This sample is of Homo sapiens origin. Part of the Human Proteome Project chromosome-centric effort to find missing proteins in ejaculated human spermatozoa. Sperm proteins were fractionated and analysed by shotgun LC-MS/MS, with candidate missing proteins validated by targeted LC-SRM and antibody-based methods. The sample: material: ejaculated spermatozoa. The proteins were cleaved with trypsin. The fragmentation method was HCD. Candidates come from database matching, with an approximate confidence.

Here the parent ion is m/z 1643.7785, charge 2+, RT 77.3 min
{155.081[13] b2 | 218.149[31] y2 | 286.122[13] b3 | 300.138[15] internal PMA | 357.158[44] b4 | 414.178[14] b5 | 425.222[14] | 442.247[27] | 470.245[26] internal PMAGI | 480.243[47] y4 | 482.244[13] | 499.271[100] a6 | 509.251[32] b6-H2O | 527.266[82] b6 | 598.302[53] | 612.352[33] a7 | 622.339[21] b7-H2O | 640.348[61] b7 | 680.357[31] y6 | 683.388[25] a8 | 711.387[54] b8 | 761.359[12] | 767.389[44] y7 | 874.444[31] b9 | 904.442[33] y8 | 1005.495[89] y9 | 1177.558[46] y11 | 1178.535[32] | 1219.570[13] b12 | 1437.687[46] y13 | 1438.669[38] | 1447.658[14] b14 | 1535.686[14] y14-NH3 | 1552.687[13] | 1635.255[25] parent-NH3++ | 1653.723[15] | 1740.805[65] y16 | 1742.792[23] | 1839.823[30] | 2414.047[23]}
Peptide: GPMAGILAYTEDEVVSTDFLGDTHSSIFDAK
Est. probability: 0.99
Mods: none
Chemical formula: C145H220N34O51S
Theoretical neutral mass: 3285.5387 Da
Matched intensity: 78%
Bond coverage: 19 of 30
Measured neutral mass: 3285.542 Da